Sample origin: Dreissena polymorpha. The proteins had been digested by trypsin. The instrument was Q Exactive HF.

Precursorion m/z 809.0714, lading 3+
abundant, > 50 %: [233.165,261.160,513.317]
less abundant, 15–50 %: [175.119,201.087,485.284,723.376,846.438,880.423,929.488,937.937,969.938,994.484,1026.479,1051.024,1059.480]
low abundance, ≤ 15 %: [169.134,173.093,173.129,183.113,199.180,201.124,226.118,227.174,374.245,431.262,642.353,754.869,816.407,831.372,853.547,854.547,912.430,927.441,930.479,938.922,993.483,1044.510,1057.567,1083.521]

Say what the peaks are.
{"175.119": "y(1) +R", "513.317": "y(4) +PQI", "642.353": "y(5) +E", "846.438": "y(7) +GF", "993.483": "y(8) +M[+15.9949]", "754.869": "y(12)^2+", "912.430": "y(15)^2+ +EAD", "969.938": "y(16)^2+ +D", "1026.479": "y(17)^2+ +L", "261.160": "b(2) +FL", "374.245": "b(3) +I", "929.488": "y(8)-CH4SO", "1044.510": "y(9)-CH4SO", "880.423": "y(15)-CH4SO^2+", "937.937": "y(16)-CH4SO^2+", "994.484": "y(17)-CH4SO^2+", "233.165": "a(2)", "173.093": "internal EA-CO", "199.180": "internal LI-CO", "201.087": "internal EA", "226.118": "internal PQ", "227.174": "internal LI"}

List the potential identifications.
FLILDEADRMLDM[+15.9949]GFEPQIR, 98%